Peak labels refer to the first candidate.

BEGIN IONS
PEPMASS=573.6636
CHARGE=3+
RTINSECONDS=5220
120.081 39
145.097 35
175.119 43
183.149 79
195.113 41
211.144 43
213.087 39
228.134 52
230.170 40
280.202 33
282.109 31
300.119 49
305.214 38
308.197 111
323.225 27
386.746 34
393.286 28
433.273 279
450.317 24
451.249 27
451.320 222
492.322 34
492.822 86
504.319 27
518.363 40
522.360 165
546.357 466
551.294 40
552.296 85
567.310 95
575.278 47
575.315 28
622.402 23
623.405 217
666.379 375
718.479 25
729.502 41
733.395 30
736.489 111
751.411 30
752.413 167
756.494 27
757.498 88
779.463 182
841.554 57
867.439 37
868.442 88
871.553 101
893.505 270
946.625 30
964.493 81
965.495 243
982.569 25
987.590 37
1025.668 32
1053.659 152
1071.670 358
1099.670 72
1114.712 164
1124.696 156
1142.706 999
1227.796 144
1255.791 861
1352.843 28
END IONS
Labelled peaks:
ion	m/z
y1 +R	175.119
y5	551.294
y7 +SI	751.411
b1 +(tmtpro)-Q	433.273
b2 +L	546.357
b4 +PL	756.494
y7-H2O	733.395
a2	518.363
imm(F)	120.081
intact tag	305.214
Shortlist:
* (tmtpro)-QLPLPDSITGFAR (very likely)
Modifications: a TMTpro tag on the N-terminus; Formula: C72[13C]7H128N18[15N]2O22; Theoretical neutral mass: 1717.9688 Da; Intensity explained: 13%; Cleavages seen: 6 of 12; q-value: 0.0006; Source protein: CDGSH iron-sulfur domain-containing protein 2 (Cisd2, A0ABK0LB68); Residues: 20-32; Protein's organism: Rattus norvegicus; Neutral mass: 1717.969 Da; Order taken from the database: P3-L4, P5-D6, S7-I8, T9-A12

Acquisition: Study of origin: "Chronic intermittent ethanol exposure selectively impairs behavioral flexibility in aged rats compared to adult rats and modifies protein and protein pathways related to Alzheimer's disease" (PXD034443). The specimen is from Rattus norvegicus. The protease here was trypsin. Tandem mass spectra were obtained on Q Exactive HF.